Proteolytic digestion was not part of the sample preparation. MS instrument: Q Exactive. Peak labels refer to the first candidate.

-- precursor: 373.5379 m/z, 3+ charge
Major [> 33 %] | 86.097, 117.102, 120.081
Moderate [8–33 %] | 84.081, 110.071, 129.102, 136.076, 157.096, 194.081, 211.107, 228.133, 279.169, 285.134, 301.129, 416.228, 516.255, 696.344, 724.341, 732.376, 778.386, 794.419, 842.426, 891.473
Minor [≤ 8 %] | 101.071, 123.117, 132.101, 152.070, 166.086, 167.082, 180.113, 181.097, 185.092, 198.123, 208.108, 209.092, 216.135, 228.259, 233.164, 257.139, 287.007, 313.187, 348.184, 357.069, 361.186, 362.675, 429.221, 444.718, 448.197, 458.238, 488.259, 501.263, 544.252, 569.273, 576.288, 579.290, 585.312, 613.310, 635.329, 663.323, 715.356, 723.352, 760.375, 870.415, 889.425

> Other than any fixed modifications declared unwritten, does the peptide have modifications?
None to report.

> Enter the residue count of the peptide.
Peptide length = 9 residues.

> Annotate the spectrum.
132.101 → y1
279.169 → y2
416.228 → y3
579.290 → y4
794.419 → y6
891.473 → y7
228.133 → b2
501.263 → y8-H2O++
211.107 → b2-NH3
157.096 → internal PS-CO
167.082 → internal PS-H2O
185.092 → internal PS
198.123 → internal SK-H2O
216.135 → internal SK
257.139 → internal HF-CO
285.134 → internal HF
301.129 → internal YH
313.187 → internal PSK
429.221 → internal KYH
448.197 → internal YHF
516.255 → internal SKYH
576.288 → internal KYHF
613.310 → internal PSKYH
760.375 → internal PSKYHF
84.081 → Imm-K-NH3
86.097 → Imm-L/I
101.071 → Imm-Q
110.071 → Imm-H
120.081 → Imm-F
136.076 → Imm-Y

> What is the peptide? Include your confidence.
#1 VQPSKYHFL (confidence 0.99)

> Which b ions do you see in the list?
b2.